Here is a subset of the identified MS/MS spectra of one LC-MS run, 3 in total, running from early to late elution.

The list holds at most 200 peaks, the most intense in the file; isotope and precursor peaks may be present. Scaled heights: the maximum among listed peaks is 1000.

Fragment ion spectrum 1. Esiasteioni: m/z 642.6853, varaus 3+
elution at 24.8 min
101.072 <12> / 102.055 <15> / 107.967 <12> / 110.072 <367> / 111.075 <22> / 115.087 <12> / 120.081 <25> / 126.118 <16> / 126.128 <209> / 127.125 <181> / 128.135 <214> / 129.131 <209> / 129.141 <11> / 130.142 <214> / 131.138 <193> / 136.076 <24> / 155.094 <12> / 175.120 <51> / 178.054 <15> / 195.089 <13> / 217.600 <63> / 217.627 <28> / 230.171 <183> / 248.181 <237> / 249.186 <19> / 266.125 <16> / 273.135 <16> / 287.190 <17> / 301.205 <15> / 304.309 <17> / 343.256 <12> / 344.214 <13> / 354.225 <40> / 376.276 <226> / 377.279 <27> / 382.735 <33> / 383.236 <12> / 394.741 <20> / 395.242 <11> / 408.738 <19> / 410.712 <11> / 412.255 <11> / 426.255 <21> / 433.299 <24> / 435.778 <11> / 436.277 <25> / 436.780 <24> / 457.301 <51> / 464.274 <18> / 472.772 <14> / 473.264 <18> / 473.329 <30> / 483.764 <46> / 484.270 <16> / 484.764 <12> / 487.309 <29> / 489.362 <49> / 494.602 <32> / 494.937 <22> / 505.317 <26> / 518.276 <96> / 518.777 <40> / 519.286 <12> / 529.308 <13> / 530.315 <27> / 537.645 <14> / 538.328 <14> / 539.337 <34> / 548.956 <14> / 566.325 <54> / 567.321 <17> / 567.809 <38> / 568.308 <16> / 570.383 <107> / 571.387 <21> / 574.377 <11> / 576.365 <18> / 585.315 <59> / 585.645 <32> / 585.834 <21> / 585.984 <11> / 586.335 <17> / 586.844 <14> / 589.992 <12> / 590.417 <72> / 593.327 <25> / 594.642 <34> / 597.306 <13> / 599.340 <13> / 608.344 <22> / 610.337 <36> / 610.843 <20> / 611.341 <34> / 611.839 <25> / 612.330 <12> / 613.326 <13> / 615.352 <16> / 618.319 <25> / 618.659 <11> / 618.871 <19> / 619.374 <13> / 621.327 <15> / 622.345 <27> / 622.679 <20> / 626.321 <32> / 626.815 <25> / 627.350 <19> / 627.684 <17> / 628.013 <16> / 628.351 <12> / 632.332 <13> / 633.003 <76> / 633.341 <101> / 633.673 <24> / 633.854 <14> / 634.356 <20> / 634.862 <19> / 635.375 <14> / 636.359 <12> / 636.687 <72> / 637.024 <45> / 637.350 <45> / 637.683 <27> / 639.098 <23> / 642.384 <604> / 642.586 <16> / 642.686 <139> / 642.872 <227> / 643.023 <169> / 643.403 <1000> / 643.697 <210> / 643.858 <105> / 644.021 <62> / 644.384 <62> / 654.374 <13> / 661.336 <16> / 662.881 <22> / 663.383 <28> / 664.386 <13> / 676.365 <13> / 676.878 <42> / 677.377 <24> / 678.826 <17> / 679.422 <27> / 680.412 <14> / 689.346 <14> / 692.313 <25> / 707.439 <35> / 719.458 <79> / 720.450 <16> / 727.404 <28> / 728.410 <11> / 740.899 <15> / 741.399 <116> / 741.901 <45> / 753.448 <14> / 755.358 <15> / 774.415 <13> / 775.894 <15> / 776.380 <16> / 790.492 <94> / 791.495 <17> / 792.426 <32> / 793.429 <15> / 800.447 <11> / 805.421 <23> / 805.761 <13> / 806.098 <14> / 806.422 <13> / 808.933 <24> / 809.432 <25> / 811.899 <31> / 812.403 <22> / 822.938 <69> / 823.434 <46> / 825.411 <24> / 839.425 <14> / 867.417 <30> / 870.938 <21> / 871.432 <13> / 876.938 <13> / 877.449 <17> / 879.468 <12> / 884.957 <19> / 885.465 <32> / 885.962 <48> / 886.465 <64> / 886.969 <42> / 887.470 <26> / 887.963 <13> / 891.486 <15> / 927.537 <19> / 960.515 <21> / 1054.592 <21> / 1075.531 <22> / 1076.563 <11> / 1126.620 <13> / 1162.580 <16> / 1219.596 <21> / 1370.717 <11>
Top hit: (+229.16)-NIIHGSDS(-18.01)VESAEK(+229.16), 0.85
Cleavages seen: 13 of 13
Residues the ladder does not order: none
Ions assigned: imm(E) 102.055, imm(H) 110.072, imm(H) M+1 111.075, tag reporter 126.118, tag reporter 126.128, tag reporter 127.125, tag reporter 128.135, tag reporter 129.131, tag reporter 129.141, tag reporter 130.142, tag reporter 131.138, whole tag 230.171, b1 344.214, b4^2+ 354.225, y1 376.276, y1 M+1 377.279, b5^2+ 382.735, b5^2+ M+1 383.236, b6^2+ 426.255, b2 457.301, b7^2+ 483.764, b7^2+ M+1 484.270, y2-H2O 487.309, y2 505.317, b8^2+ 518.276, b8^2+ M+1 518.777, b9^2+ 567.809, b9^2+ M+1 568.308, b3 570.383, b3 M+1 571.387, y3 576.365, b10^2+ 632.332, precursor-H2O^3+ 636.687, precursor-H2O^3+ M+1 637.024, precursor^3+ 642.686, precursor^3+ M+1 643.023, y4 663.383, y4 M+1 664.386, y11^2+ 678.826, b4 707.439, y5-H2O 774.415, b13^2+ 775.894, y5 792.426, y5 M+1 793.429, y6 891.486, y7 960.515, y8 1075.531, y9 1162.580, y10 1219.596

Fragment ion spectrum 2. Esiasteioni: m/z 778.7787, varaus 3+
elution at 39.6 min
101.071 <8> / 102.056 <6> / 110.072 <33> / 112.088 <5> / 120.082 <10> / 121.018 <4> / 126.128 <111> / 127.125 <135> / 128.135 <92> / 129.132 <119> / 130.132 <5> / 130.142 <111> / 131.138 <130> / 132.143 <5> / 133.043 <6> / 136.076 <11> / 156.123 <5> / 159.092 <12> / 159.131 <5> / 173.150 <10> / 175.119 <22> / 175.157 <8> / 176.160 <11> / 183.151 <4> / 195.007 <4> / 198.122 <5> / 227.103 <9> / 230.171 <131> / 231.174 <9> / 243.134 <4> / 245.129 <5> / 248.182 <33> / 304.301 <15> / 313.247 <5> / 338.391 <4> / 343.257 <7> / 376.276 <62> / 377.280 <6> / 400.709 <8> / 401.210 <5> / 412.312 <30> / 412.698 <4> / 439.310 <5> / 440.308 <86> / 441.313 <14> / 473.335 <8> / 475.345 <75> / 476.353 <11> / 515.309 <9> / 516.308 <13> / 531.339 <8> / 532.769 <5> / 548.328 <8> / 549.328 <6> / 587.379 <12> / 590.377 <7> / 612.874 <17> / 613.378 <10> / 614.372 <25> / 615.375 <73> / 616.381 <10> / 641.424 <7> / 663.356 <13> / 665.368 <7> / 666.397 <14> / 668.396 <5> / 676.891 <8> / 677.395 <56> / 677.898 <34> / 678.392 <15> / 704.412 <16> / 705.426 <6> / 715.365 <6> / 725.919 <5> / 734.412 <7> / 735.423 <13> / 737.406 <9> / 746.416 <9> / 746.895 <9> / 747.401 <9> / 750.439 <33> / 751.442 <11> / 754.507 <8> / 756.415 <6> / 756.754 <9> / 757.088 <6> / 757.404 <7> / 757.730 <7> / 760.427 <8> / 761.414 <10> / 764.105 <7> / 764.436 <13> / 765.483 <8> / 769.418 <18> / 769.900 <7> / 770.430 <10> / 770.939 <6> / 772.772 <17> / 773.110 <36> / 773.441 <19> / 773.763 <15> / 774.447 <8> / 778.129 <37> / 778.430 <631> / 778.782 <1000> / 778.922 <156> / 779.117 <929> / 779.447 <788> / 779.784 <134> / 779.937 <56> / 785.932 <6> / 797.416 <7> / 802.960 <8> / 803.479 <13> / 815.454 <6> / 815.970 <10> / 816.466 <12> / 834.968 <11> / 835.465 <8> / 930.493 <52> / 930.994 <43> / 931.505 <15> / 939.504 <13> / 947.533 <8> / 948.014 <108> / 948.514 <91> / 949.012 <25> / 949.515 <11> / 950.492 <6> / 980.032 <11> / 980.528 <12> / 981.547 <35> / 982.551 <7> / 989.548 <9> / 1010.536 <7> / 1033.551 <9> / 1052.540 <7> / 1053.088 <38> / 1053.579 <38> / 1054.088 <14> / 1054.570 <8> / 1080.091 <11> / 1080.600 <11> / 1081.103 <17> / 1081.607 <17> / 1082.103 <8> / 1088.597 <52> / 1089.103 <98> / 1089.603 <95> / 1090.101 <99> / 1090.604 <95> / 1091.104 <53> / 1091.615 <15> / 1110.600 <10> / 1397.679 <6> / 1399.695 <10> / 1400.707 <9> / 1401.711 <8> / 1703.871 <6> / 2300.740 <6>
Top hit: (+229.16)-PLPEVTDEYK(+229.16)NDVK(+229.16), 0.99
Cleavages seen: 10 of 13
Residues the ladder does not order: P1-L2, P3-E4, T6-D7
Ions assigned: imm(E) 102.056, tag reporter 126.128, tag reporter 127.125, tag reporter 128.135, tag reporter 129.132, tag reporter 130.132, tag reporter 130.142, tag reporter 131.138, tag reporter M+1 132.143, imm(Y) 136.076, whole tag 230.171, whole tag M+1 231.174, y1 376.276, y1 M+1 377.280, a2 412.312, b2 440.308, b2 M+1 441.313, y2 475.345, y2 M+1 476.353, y5^2+ 531.339, y3 590.377, y6^2+ 612.874, y6^2+ M+1 613.378, b4 666.397, y7-H2O^2+ 668.396, y7^2+ 677.395, y7^2+ M+1 677.898, y4 704.412, b5 765.483, precursor-H2O^3+ 772.772, precursor-NH3^3+ 773.110, precursor-NH3^3+ M+1 773.441, precursor^3+ 778.782, precursor^3+ M+1 779.117, precursor^3+ M+2 779.447, precursor^3+ M+3 779.784, b10^2+ 815.970, b10^2+ M+1 816.466, y10^2+ 834.968, y10^2+ M+1 835.465, b12^2+ 930.493, b12^2+ M+1 930.994, y12-NH3^2+ 939.504, y12^2+ 948.014, y12^2+ M+1 948.514, y12^2+ M+2 949.012, y12^2+ M+3 949.515, b13^2+ 980.032, b13^2+ M+1 980.528, b7 981.547, b7 M+1 982.551, b8 1110.600

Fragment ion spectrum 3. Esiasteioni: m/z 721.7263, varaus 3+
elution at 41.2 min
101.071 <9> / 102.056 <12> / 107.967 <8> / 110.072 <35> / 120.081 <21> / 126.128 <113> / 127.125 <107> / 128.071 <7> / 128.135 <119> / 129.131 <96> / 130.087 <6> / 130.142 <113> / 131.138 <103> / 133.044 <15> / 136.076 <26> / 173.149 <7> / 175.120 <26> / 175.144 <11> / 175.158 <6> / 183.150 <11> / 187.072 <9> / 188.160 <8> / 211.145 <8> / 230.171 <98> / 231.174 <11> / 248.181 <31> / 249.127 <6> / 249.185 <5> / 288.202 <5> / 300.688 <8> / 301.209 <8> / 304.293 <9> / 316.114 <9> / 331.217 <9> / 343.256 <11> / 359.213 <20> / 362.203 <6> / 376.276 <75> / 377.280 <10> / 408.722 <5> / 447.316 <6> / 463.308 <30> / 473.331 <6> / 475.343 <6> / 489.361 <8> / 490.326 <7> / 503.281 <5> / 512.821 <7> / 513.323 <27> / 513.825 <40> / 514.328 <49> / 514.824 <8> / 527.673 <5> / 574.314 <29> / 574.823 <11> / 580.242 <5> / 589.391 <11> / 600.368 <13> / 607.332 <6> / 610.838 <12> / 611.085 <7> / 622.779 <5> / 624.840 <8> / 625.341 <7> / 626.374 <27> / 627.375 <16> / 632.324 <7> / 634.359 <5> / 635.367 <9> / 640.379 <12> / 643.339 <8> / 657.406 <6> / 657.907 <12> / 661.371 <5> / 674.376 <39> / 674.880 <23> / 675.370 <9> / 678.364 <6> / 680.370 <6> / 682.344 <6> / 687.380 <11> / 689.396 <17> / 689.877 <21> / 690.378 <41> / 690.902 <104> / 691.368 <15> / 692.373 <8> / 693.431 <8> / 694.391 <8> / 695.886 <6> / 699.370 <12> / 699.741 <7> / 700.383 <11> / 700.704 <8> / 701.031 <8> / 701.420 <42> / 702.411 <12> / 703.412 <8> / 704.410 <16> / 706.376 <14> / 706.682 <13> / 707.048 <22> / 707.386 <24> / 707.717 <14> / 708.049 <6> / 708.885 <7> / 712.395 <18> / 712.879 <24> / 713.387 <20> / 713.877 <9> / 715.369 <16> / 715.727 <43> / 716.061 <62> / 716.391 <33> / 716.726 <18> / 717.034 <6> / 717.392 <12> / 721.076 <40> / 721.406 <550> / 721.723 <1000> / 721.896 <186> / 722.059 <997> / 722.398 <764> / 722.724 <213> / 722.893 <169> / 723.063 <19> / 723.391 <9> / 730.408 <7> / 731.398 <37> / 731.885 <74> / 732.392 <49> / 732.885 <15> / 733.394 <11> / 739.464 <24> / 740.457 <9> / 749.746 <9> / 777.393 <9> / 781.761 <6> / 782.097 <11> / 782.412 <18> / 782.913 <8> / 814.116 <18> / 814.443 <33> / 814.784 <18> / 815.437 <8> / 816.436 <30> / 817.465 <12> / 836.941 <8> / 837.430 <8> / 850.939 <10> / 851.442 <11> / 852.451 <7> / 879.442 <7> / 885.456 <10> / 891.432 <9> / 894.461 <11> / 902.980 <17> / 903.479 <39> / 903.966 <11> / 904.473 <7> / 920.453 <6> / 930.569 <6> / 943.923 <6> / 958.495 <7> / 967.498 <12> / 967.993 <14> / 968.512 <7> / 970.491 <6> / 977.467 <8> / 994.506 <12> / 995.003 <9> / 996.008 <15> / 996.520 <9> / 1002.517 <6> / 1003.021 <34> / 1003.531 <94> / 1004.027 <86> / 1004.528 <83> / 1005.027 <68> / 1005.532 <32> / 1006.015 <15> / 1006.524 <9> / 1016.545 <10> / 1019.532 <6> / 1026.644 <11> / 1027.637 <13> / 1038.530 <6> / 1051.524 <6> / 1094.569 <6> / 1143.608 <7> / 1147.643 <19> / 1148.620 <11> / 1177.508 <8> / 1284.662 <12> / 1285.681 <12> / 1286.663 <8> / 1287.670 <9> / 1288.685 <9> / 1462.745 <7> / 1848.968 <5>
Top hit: (+229.16)-ETNLESLPLVDTHSK(+229.16) + a sodium ion in place of a proton (+21.982 Da) (site open), 0.90
Ions assigned: imm(E) 102.056, imm(H) 110.072, tag reporter 126.128, tag reporter 127.125, tag reporter 128.135, tag reporter 129.131, tag reporter 130.142, tag reporter 131.138, whole tag 230.171, whole tag M+1 231.174, y3^2+ 300.688, a1 331.217, b1 359.213, y1 376.276, y1 M+1 377.280, y2 463.308, b3 574.314, y3 600.368, y10^2+ 674.376, y10^2+ M+1 674.880, b4 687.380, y4 701.420, precursor-H2O^3+ 715.727, precursor-NH3^3+ 716.061, precursor-NH3^3+ M+1 716.391, precursor-NH3^3+ M+2 716.726, b5 816.436, b13^2+ 850.939, b13^2+ M+1 851.442, b6-H2O 885.456, b14^2+ 894.461, y14^2+ 902.980, b6 903.479, y6-NH3 920.453, b7 1016.545, y8 1147.643, b11 1462.745

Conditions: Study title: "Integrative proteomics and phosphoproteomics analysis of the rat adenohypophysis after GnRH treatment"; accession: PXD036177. Biological source: Rattus norvegicus. The peptides result from digestion with trypsin. These are HCD spectra acquired on Q Exactive HF.